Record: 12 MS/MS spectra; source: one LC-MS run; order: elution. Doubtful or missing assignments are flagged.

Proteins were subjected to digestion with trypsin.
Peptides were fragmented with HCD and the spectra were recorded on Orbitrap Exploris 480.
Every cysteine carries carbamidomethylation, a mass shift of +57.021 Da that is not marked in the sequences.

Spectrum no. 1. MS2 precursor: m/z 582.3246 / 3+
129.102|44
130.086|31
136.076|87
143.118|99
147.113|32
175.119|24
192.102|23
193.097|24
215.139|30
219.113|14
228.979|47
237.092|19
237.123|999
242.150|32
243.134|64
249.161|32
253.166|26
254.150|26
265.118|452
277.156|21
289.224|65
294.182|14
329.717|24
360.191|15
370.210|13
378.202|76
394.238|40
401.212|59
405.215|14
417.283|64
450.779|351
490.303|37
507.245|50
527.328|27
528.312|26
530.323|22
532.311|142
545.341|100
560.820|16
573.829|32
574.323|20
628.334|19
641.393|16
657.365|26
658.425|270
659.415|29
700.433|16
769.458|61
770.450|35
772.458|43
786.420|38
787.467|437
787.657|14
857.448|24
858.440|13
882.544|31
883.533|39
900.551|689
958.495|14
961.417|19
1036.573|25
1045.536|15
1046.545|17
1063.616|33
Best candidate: LK(me)AYPLSTAEQKPER (0.85)
Precursor mass error: +0.0 ppm | Matched intensity: 19% | Neutral mass: 1743.952 Da
What each peak is: [(136.076, "imm(Y)"), (175.119, "y1"), (192.102, "y3-H2O²⁺"), (294.182, "b5²⁺"), (394.238, "b7²⁺"), (401.212, "y3"), (490.303, "b4"), (628.334, "y11²⁺"), (657.365, "y5"), (700.433, "b6"), (769.458, "b7-H2O"), (770.450, "b7-NH3"), (786.420, "y6"), (787.467, "b7"), (857.448, "y7"), (958.495, "y8"), (1045.536, "y9"), (1046.545, "y9 isotope")]

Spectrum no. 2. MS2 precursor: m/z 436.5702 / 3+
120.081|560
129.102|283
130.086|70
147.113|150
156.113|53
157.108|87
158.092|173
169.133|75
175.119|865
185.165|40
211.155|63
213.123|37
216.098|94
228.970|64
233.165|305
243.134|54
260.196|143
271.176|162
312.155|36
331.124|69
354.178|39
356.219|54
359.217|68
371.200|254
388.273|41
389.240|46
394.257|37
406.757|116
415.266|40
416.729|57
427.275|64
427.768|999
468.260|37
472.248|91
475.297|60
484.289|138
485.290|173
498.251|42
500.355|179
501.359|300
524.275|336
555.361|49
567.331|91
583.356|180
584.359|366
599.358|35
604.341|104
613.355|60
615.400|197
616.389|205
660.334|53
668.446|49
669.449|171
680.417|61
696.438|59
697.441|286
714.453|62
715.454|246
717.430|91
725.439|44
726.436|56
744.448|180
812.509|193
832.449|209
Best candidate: FLSQDLESAK(me)R (0.85)
Precursor mass error: +0.5 ppm | Matched intensity: 32% | Neutral mass: 1306.689 Da
What each peak is: [(120.081, "imm(F)"), (157.108, "y1-H2O"), (158.092, "y1-NH3"), (175.119, "y1"), (233.165, "a2"), (331.124, "internal-SQD"), (359.217, "y6²⁺"), (416.729, "y7²⁺"), (472.248, "y8-NH3²⁺"), (475.297, "y4"), (524.275, "y9²⁺"), (604.341, "y5"), (717.430, "y6"), (832.449, "y7")]

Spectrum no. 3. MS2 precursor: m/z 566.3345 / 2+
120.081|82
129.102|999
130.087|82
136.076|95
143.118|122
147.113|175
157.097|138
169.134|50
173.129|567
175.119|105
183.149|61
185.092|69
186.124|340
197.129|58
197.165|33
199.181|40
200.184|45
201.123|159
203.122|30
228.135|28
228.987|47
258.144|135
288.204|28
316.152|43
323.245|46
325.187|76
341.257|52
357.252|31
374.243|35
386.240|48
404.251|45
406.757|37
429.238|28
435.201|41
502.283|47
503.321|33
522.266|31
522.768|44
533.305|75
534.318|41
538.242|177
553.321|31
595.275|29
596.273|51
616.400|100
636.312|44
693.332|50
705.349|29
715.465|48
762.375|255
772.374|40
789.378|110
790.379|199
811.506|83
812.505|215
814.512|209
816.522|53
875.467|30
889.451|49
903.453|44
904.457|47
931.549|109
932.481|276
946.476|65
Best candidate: SLDTVLVKD(me)K (0.65) / SLDTVLVK(me)DK (0.20)
Neutral mass: 1130.654 Da
What each peak is, assuming the first: [(129.102, "y1-H2O"), (130.087, "y1-NH3"), (147.113, "y1"), (173.129, "a2"), (201.123, "b2"), (258.144, "y2-H2O"), (316.152, "b3"), (341.257, "internal-LVK"), (386.240, "y3-H2O"), (404.251, "y3"), (429.238, "internal-LDTV"), (503.321, "y4"), (616.400, "y5"), (715.465, "y6"), (816.522, "y7"), (931.549, "y8")]

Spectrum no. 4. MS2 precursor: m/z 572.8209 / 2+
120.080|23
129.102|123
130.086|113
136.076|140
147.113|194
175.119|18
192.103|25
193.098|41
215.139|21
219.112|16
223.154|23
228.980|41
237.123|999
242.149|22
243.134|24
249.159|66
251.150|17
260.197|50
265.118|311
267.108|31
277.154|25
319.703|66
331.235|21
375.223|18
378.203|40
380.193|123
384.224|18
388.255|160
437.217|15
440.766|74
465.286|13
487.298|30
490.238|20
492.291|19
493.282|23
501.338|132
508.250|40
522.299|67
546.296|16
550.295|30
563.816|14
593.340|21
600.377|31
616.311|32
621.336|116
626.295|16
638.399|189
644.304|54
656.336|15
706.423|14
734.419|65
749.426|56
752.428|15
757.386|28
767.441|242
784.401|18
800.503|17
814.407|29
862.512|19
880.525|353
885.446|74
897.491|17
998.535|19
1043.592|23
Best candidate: none found
Neutral mass: 1143.627 Da

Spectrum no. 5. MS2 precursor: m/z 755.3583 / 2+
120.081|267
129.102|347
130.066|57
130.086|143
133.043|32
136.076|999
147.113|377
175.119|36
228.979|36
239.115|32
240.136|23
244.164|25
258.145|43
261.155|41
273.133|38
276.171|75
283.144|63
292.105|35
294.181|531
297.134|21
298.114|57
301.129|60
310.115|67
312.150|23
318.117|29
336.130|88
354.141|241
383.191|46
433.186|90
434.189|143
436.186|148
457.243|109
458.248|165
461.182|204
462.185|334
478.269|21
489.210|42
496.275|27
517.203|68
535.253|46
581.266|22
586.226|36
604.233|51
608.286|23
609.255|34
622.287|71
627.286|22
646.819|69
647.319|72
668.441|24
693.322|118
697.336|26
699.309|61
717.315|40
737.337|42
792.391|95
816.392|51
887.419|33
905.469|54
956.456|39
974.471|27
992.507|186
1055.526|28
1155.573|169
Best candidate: DTHYSLVASVCEK as its M+1 isotope (0.99)
Matched intensity: 59% | Neutral mass: 1508.702 Da (M+1 peak)
What each peak is: [(129.102, "y1-H2O"), (130.086, "y1-NH3"), (133.043, "imm(C(cam))"), (136.076, "imm(Y)"), (147.113, "y1"), (239.115, "internal-TH"), (258.145, "y2-H2O"), (273.133, "internal-HY-CO"), (301.129, "internal-HY"), (336.130, "b3-H2O"), (354.141, "b3"), (436.186, "y3"), (489.210, "a4"), (517.203, "b4"), (535.253, "y4"), (586.226, "b5-H2O"), (604.233, "b5"), (622.287, "y5"), (646.819, "y11²⁺"), (647.319, "y11²⁺ isotope"), (693.322, "y6"), (697.336, "y12²⁺"), (699.309, "b6-H2O"), (717.315, "b6"), (792.391, "y7"), (816.392, "b7"), (887.419, "b8"), (905.469, "y8"), (956.456, "b9-H2O"), (992.507, "y9"), (1055.526, "b10-H2O"), (1155.573, "y10")]

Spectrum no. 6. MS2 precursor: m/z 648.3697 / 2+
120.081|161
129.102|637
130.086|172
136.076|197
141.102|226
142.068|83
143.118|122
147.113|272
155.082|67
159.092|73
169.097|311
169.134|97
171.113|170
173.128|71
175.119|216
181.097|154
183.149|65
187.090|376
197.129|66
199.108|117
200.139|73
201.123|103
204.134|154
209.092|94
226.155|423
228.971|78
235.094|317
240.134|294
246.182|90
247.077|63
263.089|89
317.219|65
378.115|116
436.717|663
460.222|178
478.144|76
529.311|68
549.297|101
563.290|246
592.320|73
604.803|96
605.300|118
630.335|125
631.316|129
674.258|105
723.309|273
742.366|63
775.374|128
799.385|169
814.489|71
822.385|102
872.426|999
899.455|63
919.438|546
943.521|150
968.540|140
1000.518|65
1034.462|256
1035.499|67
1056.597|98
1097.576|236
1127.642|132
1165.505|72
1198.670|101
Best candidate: PAALEQLQQIGK (0.99)
Precursor mass error: +0.3 ppm | Matched intensity: 23% | Neutral mass: 1294.725 Da
What each peak is: [(129.102, "y1-H2O"), (130.086, "y1-NH3"), (141.102, "a2"), (147.113, "y1"), (169.097, "b2"), (204.134, "y2"), (240.134, "b3"), (317.219, "y3"), (943.521, "y8"), (1056.597, "y9"), (1127.642, "y10"), (1198.670, "y11")]

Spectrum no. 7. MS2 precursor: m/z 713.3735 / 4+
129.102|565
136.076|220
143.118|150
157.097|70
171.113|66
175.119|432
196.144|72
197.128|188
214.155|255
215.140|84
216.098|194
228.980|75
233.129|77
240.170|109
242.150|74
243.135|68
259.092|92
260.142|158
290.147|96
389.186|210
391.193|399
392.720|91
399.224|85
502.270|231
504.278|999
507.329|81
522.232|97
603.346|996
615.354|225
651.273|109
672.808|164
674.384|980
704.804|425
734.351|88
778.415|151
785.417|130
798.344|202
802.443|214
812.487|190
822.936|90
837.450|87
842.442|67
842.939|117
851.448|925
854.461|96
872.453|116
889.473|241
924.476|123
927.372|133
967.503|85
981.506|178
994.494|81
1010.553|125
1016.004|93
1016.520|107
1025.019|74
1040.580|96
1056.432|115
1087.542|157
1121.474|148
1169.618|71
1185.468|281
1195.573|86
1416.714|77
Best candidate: MKEIIYSENSPKPIGP(ox)YSQAVLVDR (0.15) / MKEIIYSENSP(ox)KPIGPYSQAVLVDR (0.10) / MKEIIYSENSPKP(ox)IGPYSQAVLVDR (0.10)
Neutral mass: 2849.465 Da
What each peak is, assuming the first: [(136.076, "imm(Y)"), (175.119, "y1"), (260.142, "b2"), (290.147, "y2"), (389.186, "b3"), (502.270, "b4"), (615.354, "b5"), (778.415, "b6"), (994.494, "b8"), (1195.573, "b10")]

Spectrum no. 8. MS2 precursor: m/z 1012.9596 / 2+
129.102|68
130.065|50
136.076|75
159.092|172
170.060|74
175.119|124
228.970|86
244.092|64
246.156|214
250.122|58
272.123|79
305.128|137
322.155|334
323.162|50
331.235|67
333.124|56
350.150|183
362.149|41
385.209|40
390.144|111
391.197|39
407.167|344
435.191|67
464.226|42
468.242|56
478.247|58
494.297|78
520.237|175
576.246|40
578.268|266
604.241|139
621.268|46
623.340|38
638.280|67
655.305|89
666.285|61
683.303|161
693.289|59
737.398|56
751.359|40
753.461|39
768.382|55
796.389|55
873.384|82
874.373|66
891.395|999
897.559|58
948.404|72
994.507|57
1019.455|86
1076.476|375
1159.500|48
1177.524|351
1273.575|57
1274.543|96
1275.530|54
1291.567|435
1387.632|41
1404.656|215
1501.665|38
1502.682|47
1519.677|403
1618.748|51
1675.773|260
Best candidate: WYGVDLNTGQPTDNW(diox)AR (0.90)
Precursor mass error: +1.1 ppm | Matched intensity: 69% | Neutral mass: 2023.905 Da
What each peak is: [(136.076, "imm(Y)"), (159.092, "imm(W)"), (175.119, "y1"), (246.156, "y2"), (272.123, "internal-GVD"), (322.155, "a2"), (350.150, "b2"), (385.209, "internal-GVDL"), (407.167, "b3"), (435.191, "internal-YGVD"), (464.226, "y3"), (578.268, "y4"), (621.268, "b5"), (693.289, "y5"), (873.384, "y7-H2O"), (874.373, "y7-NH3"), (891.395, "y7"), (1019.455, "y8"), (1076.476, "y9"), (1177.524, "y10"), (1274.543, "y11-NH3"), (1291.567, "y11"), (1387.632, "y12-NH3"), (1404.656, "y12"), (1501.665, "y13-H2O"), (1519.677, "y13"), (1618.748, "y14"), (1675.773, "y15")]

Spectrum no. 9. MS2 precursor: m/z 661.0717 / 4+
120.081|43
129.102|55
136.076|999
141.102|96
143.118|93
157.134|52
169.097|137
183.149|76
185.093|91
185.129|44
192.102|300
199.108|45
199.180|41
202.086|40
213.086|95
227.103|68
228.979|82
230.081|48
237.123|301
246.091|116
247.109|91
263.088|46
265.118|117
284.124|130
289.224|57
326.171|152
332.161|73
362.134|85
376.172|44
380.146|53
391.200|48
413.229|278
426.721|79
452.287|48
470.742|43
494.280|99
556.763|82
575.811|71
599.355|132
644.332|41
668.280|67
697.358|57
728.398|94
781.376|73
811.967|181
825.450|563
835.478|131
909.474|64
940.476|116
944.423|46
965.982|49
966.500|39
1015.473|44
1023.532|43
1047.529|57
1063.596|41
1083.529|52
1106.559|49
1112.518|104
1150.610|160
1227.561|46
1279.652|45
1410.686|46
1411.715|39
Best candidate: YTDPAYLAQHAMEPLDPEFYK(me)K (0.80) / YTDPAYLAQHAMEPLDPEFYKK(me) (0.10)
Neutral mass: 2640.258 Da
What each peak is, assuming the first: [(120.081, "imm(F)"), (129.102, "y1-H2O"), (136.076, "imm(Y)"), (141.102, "internal-PA-CO"), (157.134, "internal-LA-CO"), (169.097, "internal-PA"), (185.093, "internal-DP-CO"), (185.129, "internal-LA"), (199.108, "internal-EP-CO"), (213.086, "internal-DP"), (227.103, "internal-EP"), (237.123, "a2"), (247.109, "b2-H2O"), (265.118, "b2"), (284.124, "internal-DPA"), (289.224, "y2"), (326.171, "internal-PLD"), (332.161, "internal-PAY"), (362.134, "b3-H2O"), (380.146, "b3"), (413.229, "y6²⁺"), (452.287, "y3"), (470.742, "y7²⁺"), (575.811, "y9²⁺"), (599.355, "y4"), (644.332, "y16³⁺"), (728.398, "y5"), (825.450, "y6"), (940.476, "y7"), (965.982, "y16²⁺"), (1047.529, "y17²⁺"), (1150.610, "y9"), (1279.652, "y10"), (1410.686, "y11")]

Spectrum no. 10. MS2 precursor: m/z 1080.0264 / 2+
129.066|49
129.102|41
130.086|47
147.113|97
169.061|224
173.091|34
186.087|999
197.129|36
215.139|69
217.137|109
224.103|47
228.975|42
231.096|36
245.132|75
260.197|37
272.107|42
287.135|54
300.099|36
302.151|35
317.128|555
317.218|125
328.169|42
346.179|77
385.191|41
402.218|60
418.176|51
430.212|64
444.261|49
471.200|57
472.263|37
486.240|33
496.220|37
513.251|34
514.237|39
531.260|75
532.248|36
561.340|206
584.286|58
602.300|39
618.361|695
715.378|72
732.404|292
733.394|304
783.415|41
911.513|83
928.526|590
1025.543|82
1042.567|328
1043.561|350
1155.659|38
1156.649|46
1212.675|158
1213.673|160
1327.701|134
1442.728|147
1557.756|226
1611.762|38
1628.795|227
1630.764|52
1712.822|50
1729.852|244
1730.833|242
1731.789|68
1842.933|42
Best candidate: GQMLTADDN(deam)GINPVNGPFGIK (0.98)
Precursor mass error: +0.8 ppm | Matched intensity: 79% | Neutral mass: 2158.038 Da
What each peak is: [(129.102, "y1-H2O"), (130.086, "y1-NH3"), (147.113, "y1"), (169.061, "b2-NH3"), (173.091, "internal-TA"), (186.087, "b2"), (197.129, "internal-PV"), (215.139, "internal-LT"), (217.137, "internal-ML-CO"), (245.132, "internal-ML"), (260.197, "y2"), (300.099, "b3-NH3"), (302.151, "internal-GPF"), (317.128, "b3"), (317.218, "y3"), (328.169, "internal-MLT-H2O"), (346.179, "internal-MLT"), (402.218, "a4"), (430.212, "b4"), (513.251, "b5-H2O"), (514.237, "b5-NH3"), (531.260, "b5"), (561.340, "y5"), (584.286, "b6-H2O"), (602.300, "b6"), (618.361, "y6"), (715.378, "y7-NH3"), (732.404, "y7"), (928.526, "y9"), (1025.543, "y10-NH3"), (1042.567, "y10"), (1155.659, "y11"), (1212.675, "y12"), (1213.673, "y12 isotope"), (1327.701, "y13"), (1442.728, "y14"), (1557.756, "y15"), (1611.762, "y16-NH3"), (1628.795, "y16"), (1712.822, "y17-NH3"), (1729.852, "y17"), (1842.933, "y18")]

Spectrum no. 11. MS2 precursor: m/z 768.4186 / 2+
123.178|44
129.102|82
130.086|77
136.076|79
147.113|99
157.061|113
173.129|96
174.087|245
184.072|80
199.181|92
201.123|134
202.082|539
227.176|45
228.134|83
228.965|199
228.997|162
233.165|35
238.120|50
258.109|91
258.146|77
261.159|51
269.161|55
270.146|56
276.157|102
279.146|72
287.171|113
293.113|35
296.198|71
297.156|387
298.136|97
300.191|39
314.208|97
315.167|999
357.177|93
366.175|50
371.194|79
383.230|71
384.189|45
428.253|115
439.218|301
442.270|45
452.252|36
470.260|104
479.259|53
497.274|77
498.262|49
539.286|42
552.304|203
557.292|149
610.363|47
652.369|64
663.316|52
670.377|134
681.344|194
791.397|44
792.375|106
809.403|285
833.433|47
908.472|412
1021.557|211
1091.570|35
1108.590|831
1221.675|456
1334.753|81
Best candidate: NSLLSLVQE(me)VYEK (0.30)
Neutral mass: 1534.823 Da
What each peak is: [(129.102, "y1-H2O"), (130.086, "y1-NH3"), (136.076, "imm(Y)"), (147.113, "y1"), (173.129, "internal-SL-CO"), (174.087, "a2"), (184.072, "b2-H2O"), (199.181, "internal-LL-CO"), (201.123, "internal-SL"), (202.082, "b2"), (227.176, "internal-LL"), (228.134, "internal-VQ"), (258.146, "y2-H2O"), (276.157, "y2"), (287.171, "a3"), (293.113, "internal-YE"), (296.198, "internal-SLL-H2O"), (297.156, "b3-H2O"), (298.136, "b3-NH3"), (300.191, "internal-SLV"), (314.208, "internal-SLL"), (315.167, "b3"), (371.194, "internal-VQE(me)"), (428.253, "b4"), (439.218, "y3"), (470.260, "internal-VQE(me)V"), (497.274, "b5-H2O"), (498.262, "b5-NH3"), (610.363, "b6-H2O"), (681.344, "y5"), (791.397, "y6-H2O"), (792.375, "y6-NH3"), (809.403, "y6"), (908.472, "y7"), (1021.557, "y8"), (1091.570, "y9-NH3"), (1108.590, "y9"), (1221.675, "y10"), (1334.753, "y11")]

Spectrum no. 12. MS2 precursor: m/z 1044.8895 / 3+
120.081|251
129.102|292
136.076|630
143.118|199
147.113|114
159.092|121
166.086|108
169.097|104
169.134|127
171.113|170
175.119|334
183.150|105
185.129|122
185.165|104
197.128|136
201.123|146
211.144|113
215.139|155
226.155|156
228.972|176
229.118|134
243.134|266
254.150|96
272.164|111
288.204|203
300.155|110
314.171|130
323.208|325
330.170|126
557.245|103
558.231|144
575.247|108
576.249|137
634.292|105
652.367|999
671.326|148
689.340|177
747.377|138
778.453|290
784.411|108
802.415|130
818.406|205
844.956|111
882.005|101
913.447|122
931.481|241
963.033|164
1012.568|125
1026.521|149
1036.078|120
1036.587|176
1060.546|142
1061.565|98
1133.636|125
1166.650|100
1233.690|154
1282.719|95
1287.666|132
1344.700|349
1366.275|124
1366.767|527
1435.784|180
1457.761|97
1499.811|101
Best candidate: IEALSKPTIAMIN(deam)GYALGGGLELALACDIR as its M+1 isotope (0.90)
Matched intensity: 27% | Neutral mass: 3131.647 Da (M+1 peak)
What each peak is: [(136.076, "imm(Y)"), (175.119, "y1"), (215.139, "a2"), (243.134, "b2"), (288.204, "y2"), (300.155, "internal-GLE"), (314.171, "b3"), (634.292, "y5"), (747.377, "y6"), (802.415, "b15²⁺"), (818.406, "y7"), (1060.546, "y9"), (1287.666, "y12"), (1344.700, "y13"), (1457.761, "y14")]